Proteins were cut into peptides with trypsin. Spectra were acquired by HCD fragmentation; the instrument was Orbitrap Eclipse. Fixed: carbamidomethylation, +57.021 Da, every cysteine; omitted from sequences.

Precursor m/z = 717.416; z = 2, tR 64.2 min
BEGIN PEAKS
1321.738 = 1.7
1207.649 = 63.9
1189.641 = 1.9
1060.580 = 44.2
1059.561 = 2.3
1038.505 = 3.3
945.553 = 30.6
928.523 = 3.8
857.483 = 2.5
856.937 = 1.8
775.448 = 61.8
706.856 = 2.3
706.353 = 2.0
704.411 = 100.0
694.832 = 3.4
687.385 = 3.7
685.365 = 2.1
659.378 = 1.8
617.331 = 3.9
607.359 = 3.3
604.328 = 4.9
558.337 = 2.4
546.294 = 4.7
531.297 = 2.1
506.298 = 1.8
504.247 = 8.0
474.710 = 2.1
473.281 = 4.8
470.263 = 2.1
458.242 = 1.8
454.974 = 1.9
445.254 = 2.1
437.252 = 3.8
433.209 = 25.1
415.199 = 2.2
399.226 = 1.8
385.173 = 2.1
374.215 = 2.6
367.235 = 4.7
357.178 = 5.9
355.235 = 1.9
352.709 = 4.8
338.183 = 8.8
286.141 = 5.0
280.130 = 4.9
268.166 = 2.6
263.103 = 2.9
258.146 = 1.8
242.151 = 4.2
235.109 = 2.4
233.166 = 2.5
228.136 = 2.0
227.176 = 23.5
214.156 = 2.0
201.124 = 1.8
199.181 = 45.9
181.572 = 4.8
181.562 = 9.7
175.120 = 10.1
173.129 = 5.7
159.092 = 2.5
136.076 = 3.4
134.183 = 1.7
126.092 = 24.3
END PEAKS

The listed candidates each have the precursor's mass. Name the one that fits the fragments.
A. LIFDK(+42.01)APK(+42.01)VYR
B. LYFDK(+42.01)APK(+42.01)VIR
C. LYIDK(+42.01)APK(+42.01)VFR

A.

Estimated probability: 0.90
Peak assignments: {"y5": 704.411, "y9": 1207.649, "y6": 775.448, "a2": 199.181, "y8": 1060.580, "y7": 945.553, "internal FDK(+42.01)": 433.209, "immonium K(ac)-NH3": 126.092, "b2": 227.176, "y1": 175.120, "y2": 338.183, "internal FDK(+42.01)A": 504.247, "internal DK(+42.01)A": 357.178, "internal DK(+42.01)": 286.141, "y9²⁺": 604.328, "y5²⁺": 352.709, "y7²⁺": 473.281, "internal PK(+42.01)V": 367.235, "internal IFDK(+42.01)": 546.294, "internal K(+42.01)A": 242.151, "y3": 437.252, "y7-NH3": 928.523, "y5-NH3": 687.385, "immonium Y": 136.076, "y4": 607.359, "internal FD": 263.103, "internal PK(+42.01)": 268.166, "internal FD-CO": 235.109, "internal K(+42.01)A-CO": 214.156, "y9-H2O": 1189.641, "internal DK(+42.01)-CO": 258.146, "b5": 659.378}